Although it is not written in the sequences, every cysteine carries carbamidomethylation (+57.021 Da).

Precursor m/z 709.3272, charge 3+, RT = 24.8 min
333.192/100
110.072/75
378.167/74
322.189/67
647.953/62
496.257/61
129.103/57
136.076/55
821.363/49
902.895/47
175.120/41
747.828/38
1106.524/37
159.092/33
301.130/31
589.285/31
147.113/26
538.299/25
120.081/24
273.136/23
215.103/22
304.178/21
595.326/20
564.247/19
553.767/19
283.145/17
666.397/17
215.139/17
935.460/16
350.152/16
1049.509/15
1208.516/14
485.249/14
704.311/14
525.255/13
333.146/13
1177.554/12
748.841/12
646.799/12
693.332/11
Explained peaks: {"y1 +R": 175.120, "y4 +TYV": 538.299, "y5 +K": 666.397, "y8 +D(-h2o)GD": 935.460, "y9 +N": 1049.509, "y9++": 525.255, "y10 +G": 1106.524, "y10++": 553.767, "y11 +A": 1177.554, "y11++": 589.285, "y12++ +D": 646.799, "y13++ +D": 704.311, "y14++ +S": 747.828, "y15++ +F": 821.363, "y16++ +Y": 902.895, "y17+++ +H": 647.953, "b3 +ALH": 322.189, "b4 +Y": 485.249, "b3-H2O": 304.178, "int. HY-CO": 273.136, "int. HY": 301.130, "immonium H": 110.072, "immonium F": 120.081, "immonium Y": 136.076}
Top hit: ALHYFSDDAGND(-h2o)GDKTYVR - 45%; alternatively ALHYFSDDAGNDGD(-h2o)KTYVR - 45%
These differ only in where the modification sits.

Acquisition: The digest was prepared with trypsin. Peptides were fragmented with HCD and the spectra were recorded on Orbitrap Fusion Lumos.